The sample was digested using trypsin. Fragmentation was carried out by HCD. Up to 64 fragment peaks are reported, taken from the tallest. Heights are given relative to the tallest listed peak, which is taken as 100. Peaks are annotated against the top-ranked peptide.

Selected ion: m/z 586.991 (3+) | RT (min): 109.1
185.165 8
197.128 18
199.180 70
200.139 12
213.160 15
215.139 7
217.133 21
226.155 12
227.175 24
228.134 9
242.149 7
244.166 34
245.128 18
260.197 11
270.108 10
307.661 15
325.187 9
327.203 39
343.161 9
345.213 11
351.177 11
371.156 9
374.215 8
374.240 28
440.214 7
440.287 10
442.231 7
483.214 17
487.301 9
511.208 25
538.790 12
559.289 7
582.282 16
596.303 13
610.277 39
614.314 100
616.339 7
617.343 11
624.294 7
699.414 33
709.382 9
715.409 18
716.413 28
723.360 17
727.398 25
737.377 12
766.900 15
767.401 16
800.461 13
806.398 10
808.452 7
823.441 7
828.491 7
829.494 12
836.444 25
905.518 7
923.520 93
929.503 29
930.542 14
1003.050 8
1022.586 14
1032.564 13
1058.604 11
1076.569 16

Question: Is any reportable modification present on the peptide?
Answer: None to report.

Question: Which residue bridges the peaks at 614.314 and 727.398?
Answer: It works out to 113.084, which fits leucine or isoleucine (L/I) (residue mass 113.084).

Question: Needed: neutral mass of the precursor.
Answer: 1757.951 Da. Working: subtract the proton mass 1.00728 from the m/z, then multiply by 3.

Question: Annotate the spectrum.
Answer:
  244.17 y2 +PK
  345.21 y3 +T
  614.31 y6 +PGD
  307.66 y6^2+
  727.40 y7 +L
  923.52 y9 +PV
  1022.59 y10 +V
  766.90 y14^2+
  823.44 y15^2+ +I
  227.18 b2 +II
  737.38 b6
  836.44 b7 +V
  1032.56 b9 +PV
  226.16 y2-H2O
  327.20 y3-H2O
  442.23 y4-H2O
  596.30 y6-H2O
  709.38 y7-H2O
  808.45 y8-H2O
  199.18 a2
  185.17 int VL-CO
  197.13 int VP
  213.16 int VL
  270.11 int PGD
  351.18 int NHV
  371.16 int PGDT
  511.21 int MQNH
  767.40 y14^2+ isotope

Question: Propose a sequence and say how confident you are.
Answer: IIMQNHVPVLPGDTPK
Certainty: 99%
Looks chimeric with: IGATIVELGAAR (2+, m/z 585.85): b3 242.15, y4 374.22, y5 487.30, y6 616.34, y7 715.41, y8 828.49